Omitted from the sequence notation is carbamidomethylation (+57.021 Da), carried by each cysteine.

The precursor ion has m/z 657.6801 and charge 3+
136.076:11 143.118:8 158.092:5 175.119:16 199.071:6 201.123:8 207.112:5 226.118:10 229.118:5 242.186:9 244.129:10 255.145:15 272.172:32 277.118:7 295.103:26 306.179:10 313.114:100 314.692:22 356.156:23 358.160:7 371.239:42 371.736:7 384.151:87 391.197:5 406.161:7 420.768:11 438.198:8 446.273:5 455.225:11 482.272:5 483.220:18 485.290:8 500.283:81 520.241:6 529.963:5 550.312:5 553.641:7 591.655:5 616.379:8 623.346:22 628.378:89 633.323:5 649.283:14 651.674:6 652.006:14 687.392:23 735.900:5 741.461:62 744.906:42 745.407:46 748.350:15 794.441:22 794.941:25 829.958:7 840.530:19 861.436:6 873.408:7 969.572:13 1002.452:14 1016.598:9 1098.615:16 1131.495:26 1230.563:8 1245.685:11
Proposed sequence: (-17.03)-QSNAVDKFEEVLKEVPR
Match probability: 99%
Lower-ranked matches: n/a
Modified residues: cyclisation to pyroglutamate on the N-terminus
Molecular formula: C87H139N23O29
Calculated monoisotopic mass: 1970.0109 Da
Bonds covered: 15 of 16
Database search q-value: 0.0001
Source protein: Conserved carboxylase region (Cthe_0701, A3DDA7)
Location: 313-329
Protein's organism: Acetivibrio thermocellus
Observed mass: 1970.018 Da
Order not shown by the fragments: Q1-S2
Marked peaks:
313.114	b3
628.378	y5
384.151	b4
500.283	y4
741.461	y6
745.407	y12 2+ M+1
371.239	y3
744.906	y12 2+
272.172	y2
295.103	b3-H2O
1131.495	b10
794.941	y13 2+ M+1
356.156	a4
687.392	y11 2+
794.441	y13 2+
623.346	y10 2+
314.692	y5 2+
840.530	y7
483.220	b5
1098.615	y9
175.119	y1
255.145	y2-NH3
1002.452	b9
652.006	precursor-NH3 3+
969.572	y8
1245.685	y10
455.225	a5
420.768	y7 2+
306.179	y5-NH3 2+
244.129	int(DK)
242.186	int(LK)
485.290	y8 2+
1230.563	b11
201.123	int(EV-CO)
873.408	b8
406.161	int(FEE)
277.118	int(FE)
358.160	int(EEV)
553.641	y14 3+
829.958	y14 2+
199.071	b2
651.674	precursor-H2O 3+
520.241	int(DKFE)
482.272	y4-H2O
735.900	y12-H2O 2+
158.092	y1-NH3
229.118	int(EV)
591.655	y15 3+
391.197	int(DKF)

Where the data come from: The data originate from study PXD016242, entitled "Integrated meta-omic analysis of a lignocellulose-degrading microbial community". Sample conditions: organism: SEM1b microbial consortium (Ruminiclostridium thermocellum, Coprothermobacter proteolyticus, Methanothermobacter thermautotrophicus and others); material: cells from culture; medium: spruce cellulose medium; time: 23 h. Protease used: trypsin. Fragment spectra were generated by HCD and measured on Q Exactive.